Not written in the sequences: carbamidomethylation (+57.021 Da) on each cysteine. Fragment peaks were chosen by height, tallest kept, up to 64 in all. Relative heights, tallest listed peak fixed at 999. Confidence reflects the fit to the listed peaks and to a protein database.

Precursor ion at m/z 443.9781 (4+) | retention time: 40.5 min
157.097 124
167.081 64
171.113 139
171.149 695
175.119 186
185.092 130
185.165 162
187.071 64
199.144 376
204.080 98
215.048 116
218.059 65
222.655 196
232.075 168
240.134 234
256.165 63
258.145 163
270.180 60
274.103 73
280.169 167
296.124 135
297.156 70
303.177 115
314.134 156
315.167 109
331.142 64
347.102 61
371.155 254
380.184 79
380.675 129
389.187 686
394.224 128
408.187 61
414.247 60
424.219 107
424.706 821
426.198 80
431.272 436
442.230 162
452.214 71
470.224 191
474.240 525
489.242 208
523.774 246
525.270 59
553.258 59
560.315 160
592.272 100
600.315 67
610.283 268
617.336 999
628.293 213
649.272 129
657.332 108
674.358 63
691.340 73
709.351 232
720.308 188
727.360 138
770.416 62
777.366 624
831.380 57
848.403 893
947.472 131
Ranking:
* EKPSEGVVVACGEGARK: secure, 99%
Modifications: only the fixed ones
Formula: C73H125N23O26S
Share of listed intensity explained: 82%
Cleavages seen: 10 of 16
Protein match: Co-chaperonin GroES (groES, Q5LV16)
Position in protein: 33-49
Peak labels: 617.336 y6 | 848.403 y8 | 424.706 y8^2 | 171.149 internal VV-CO | 389.187 y7^2 | 777.366 y7 | 474.240 y9^2 | 431.272 y4 | 199.144 internal VV | 610.283 b6-H2O | 371.155 internal PSEG | 523.774 y10^2 | 240.134 b2-H2O | 709.351 b7-H2O | 628.293 b6 | 470.224 internal PSEGV | 232.075 internal AC | 258.145 b2 | 442.230 b4 | 560.315 y5 | 314.134 internal PSE | 171.113 internal VA | 727.360 b7 | 296.124 internal PSE-H2O | 947.472 y9 | 185.092 internal PS | 380.675 y7-NH3^2 | 157.097 internal GV | 657.332 y13-H2O^2 | 424.219 b4-H2O | 204.080 internal AC-CO | 380.184 y7-H2O^2 | 274.103 internal SEG | 600.315 y6-NH3 | 218.059 internal CG | 167.081 internal PS-H2O | 331.142 internal VAC | 187.071 internal EG | 256.165 internal GVV | 347.102 internal CGE | 270.180 internal VVA | 414.247 y4-NH3 | 553.258 b5-H2O | 831.380 y8-NH3

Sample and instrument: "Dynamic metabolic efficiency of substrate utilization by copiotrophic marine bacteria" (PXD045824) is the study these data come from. The study's record names Alteromonas macleodii and Ruegeria pomeroyi DSS-3. Recorded for this sample: strain: DSS-3; material: cells; medium: glucose + acetate. enzyme=trypsin. Measured on Orbitrap Fusion.